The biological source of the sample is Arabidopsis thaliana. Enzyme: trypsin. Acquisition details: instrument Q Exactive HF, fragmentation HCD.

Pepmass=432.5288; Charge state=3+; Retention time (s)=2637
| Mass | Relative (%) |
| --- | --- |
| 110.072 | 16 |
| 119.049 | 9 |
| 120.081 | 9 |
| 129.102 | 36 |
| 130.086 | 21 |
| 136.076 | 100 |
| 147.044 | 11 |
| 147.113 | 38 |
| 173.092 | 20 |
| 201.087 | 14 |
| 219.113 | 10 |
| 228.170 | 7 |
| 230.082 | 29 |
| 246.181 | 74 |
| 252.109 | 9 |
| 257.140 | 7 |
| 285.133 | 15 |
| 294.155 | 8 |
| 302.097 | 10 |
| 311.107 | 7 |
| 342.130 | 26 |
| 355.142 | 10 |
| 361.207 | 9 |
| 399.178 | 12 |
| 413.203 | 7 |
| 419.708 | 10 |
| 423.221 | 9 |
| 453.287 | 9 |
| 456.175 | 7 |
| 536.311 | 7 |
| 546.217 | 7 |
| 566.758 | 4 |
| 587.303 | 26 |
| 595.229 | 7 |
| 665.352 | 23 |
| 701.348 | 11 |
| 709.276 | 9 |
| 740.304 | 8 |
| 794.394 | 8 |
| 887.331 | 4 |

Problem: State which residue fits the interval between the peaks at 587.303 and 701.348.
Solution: Peak-to-peak difference 114.045; matches asparagine (N), residue mass 114.043.

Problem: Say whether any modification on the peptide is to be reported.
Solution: Yes. Modification(s): oxidation on M2.

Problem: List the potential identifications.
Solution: YM(+15.99)FHNPEDVK
Estimated confidence: very strong

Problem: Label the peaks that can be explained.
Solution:
y1	147.113
y2	246.181
y3	361.207
y5	587.303
y5 2+	294.155
y6	701.348
y7 2+	419.708
y9 2+	566.758
b2	311.107
b4	595.229
b5	709.276
b5 2+	355.142
y1-H2O	129.102
y1-NH3	130.086
y2-H2O	228.170
internal HN	252.109
internal FH-CO	257.140
internal FH	285.133
internal PED	342.130
internal FHN	399.178
internal NPED	456.175
internal M(+15.99)FHN	546.217
Imm-H	110.072
Imm-F	120.081
Imm-Y	136.076

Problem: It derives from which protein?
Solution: F7F22.4 (Q9SHN6), residues 712 to 721 (shared; other genes: 4).